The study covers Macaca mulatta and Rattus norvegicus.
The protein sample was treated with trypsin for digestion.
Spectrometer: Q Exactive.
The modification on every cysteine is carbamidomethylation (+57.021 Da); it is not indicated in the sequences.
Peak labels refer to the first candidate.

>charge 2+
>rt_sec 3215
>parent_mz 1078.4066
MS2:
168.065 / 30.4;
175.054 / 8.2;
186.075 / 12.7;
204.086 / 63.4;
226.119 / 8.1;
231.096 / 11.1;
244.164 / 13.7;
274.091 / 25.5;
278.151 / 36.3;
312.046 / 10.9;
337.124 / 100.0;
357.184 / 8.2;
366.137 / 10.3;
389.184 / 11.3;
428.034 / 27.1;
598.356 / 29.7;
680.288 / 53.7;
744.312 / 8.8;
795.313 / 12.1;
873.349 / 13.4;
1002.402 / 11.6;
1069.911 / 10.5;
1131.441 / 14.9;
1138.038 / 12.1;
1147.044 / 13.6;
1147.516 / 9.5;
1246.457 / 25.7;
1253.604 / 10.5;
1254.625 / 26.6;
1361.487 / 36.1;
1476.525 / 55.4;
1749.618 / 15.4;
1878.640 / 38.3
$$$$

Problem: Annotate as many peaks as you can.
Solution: 1476.525 is b12, 680.288 is y6, 1878.640 is b16, 278.151 is y2, 1361.487 is b11, 1246.457 is b10, 1749.618 is b15, 1131.441 is b9, 873.349 is b7, 795.313 is y7, 1002.402 is b8, 389.184 is y3-H2O, 1069.911 is precursor-NH3(2+), 744.312 is b6, 357.184 is b3

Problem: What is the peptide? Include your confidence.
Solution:
* RAEEEEEEEDDDSGEEMK, almost certain, 99%

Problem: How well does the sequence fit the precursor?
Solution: With a calculated m/z of 1078.4082, the error comes to -1.5 ppm.